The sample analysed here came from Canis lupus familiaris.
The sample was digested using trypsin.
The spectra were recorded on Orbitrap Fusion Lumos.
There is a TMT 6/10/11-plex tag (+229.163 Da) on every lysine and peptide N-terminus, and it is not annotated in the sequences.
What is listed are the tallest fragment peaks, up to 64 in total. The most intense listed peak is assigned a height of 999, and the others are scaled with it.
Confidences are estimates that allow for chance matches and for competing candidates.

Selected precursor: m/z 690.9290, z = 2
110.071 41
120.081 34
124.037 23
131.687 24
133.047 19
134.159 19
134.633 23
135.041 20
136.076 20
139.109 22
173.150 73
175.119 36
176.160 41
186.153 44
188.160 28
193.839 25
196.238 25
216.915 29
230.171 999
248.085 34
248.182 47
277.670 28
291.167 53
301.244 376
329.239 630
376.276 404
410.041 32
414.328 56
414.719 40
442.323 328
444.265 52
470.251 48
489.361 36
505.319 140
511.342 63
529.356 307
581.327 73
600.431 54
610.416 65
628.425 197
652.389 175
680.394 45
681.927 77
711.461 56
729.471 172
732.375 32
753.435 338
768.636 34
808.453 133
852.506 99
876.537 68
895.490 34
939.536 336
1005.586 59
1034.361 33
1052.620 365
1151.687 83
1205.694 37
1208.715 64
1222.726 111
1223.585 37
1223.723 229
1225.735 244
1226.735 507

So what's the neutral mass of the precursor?
Neutral mass: 1379.843 Da; formula: (m/z − 1.00728) × 2.

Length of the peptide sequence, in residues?
It contains 8 residues.

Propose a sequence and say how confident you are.
VISVTFEK (99%)

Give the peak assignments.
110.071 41 ?
120.081 34 immonium F
124.037 23 ?
131.687 24 ?
133.047 19 ?
134.159 19 ?
134.633 23 ?
135.041 20 ?
136.076 20 ?
139.109 22 ?
173.150 73 ?
175.119 36 ?
176.160 41 ?
186.153 44 ?
188.160 28 ?
193.839 25 ?
196.238 25 ?
216.915 29 ?
230.171 999 cleaved tag
248.085 34 ?
248.182 47 ?
277.670 28 ?
291.167 53 ?
301.244 376 a(1)
329.239 630 b(1)
376.276 404 y(1)
410.041 32 ?
414.328 56 a(2)
414.719 40 ?
442.323 328 b(2)
444.265 52 ?
470.251 48 ?
489.361 36 ?
505.319 140 y(2)
511.342 63 b(3)-H2O
529.356 307 b(3)
581.327 73 ?
600.431 54 a(4)
610.416 65 b(4)-H2O
628.425 197 b(4)
652.389 175 y(3)
680.394 45 ?
681.927 77 precursor-H2O++
711.461 56 b(5)-H2O
729.471 172 b(5)
732.375 32 ?
753.435 338 y(4)
768.636 34 ?
808.453 133 ?
852.506 99 y(5)
876.537 68 b(6)
895.490 34 ?
939.536 336 y(6)
1005.586 59 b(7)
1034.361 33 ?
1052.620 365 y(7)
1151.687 83 ?
1205.694 37 ?
1208.715 64 ?
1222.726 111 ?
1223.585 37 ?
1223.723 229 ?
1225.735 244 ?
1226.735 507 ?

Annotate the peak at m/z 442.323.
At m/z 442.323: b(2), corresponding to the first 2 residues (VI), charge 1+.